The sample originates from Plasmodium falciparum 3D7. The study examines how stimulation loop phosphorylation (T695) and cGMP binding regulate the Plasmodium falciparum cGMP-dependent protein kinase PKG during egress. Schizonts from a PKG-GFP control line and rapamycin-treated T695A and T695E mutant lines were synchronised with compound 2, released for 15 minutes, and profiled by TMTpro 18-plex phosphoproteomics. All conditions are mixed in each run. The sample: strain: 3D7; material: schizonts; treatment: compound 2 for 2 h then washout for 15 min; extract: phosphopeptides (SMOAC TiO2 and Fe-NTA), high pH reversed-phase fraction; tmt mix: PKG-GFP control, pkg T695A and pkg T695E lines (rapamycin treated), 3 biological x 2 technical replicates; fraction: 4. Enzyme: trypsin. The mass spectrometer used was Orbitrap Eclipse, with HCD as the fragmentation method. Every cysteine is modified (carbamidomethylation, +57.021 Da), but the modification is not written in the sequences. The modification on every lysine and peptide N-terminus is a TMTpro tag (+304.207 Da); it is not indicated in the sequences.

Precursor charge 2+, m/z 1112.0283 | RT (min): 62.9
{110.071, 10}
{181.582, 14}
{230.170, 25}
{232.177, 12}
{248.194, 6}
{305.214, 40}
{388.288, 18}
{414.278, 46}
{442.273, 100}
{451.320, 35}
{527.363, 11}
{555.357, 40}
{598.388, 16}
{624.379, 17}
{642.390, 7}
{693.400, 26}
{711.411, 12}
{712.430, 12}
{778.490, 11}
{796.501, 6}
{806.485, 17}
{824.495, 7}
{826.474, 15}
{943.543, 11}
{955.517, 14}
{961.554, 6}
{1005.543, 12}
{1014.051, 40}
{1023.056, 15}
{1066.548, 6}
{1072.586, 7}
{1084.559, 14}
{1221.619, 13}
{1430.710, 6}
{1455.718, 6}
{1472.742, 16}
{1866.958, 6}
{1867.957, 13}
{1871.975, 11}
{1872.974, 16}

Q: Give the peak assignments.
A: y1 +K (451.320), y2 +F (598.388), y3 +N (712.430), y4 +N (826.474), y5 +E (955.517), y6 +E (1084.559), y7 +H (1221.619), b1 +H (442.273), b2 +I (555.357), y6-18 (1066.548), b3-98 (624.379), a1 (414.278), a2 (527.363), immonium H (110.071), intact tag (305.214)

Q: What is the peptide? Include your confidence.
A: HIS(+79.97)S(+79.97)IHEENNFK (firm, 99%)

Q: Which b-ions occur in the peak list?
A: b1 and b2.